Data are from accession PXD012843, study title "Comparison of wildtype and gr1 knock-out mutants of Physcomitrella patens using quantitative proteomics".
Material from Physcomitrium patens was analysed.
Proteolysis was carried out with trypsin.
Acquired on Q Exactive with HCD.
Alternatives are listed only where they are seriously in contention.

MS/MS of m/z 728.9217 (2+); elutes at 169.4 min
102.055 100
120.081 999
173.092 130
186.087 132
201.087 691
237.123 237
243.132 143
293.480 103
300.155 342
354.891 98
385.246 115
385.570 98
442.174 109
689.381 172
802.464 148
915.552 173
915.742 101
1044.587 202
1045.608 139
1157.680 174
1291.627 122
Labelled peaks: y6 (689.38), y7 (802.46), y8 (915.55), y9 (1044.59), y10 (1157.68), b2 (201.09), b3 (300.16), a2 (173.09), internal-IE (243.13), immonium E (102.06)
Rank 1: AEVIELITQLEAK
Assignment confidence: probable
PTMs: none
Theoretical neutral mass: 1455.8185 Da
Cleavages seen: 6 of 12
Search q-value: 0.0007
Source protein: Plastid lipid-associated protein/fibrillin conserved domain-containing protein (LOC112292054, A0A2K1JBW0)
Protein's organism: Physcomitrium patens
Measured neutral mass: 1455.829 Da